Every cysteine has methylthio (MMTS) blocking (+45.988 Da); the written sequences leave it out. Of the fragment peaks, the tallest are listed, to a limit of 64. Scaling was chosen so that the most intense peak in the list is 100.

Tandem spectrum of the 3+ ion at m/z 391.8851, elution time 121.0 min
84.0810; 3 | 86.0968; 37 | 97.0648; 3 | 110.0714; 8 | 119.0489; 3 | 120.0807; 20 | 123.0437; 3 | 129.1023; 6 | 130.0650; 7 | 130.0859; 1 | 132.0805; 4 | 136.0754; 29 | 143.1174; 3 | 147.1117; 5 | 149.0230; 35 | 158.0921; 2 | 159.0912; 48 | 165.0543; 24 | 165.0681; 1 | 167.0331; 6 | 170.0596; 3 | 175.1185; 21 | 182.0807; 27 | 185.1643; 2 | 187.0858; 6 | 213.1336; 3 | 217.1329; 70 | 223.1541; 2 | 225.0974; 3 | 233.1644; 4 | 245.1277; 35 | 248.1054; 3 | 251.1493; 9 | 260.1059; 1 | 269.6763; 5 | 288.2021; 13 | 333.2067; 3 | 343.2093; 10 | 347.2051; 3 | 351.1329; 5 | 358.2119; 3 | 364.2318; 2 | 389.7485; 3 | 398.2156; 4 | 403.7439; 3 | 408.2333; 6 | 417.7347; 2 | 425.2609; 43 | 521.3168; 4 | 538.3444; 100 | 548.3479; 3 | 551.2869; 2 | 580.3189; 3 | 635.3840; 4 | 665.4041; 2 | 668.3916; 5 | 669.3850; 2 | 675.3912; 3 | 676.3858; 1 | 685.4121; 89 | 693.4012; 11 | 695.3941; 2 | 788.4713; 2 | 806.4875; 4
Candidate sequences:
1. GKHSIGLIWY (moderate, 65%)
Observed mass: 1172.633 Da
Peak assignments:
84.0810	imm. K-NH3
86.0968	imm. L/I
110.0714	imm. H
136.0754	imm. Y
159.0912	imm. W
182.0807	y1
347.2051	b7++
403.7439	b8++
580.3189	b6
665.4041	a7
675.3912	b7-H2O
693.4012	b7
788.4713	b8-H2O
806.4875	b8

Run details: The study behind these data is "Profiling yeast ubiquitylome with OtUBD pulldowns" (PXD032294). The sample was taken from Saccharomyces cerevisiae. Sample conditions: material: whole cell lysate, affinity pulldown eluate; medium: YPD; time: mid-exponential phase. Proteolysis: trypsin. Spectra from Q Exactive.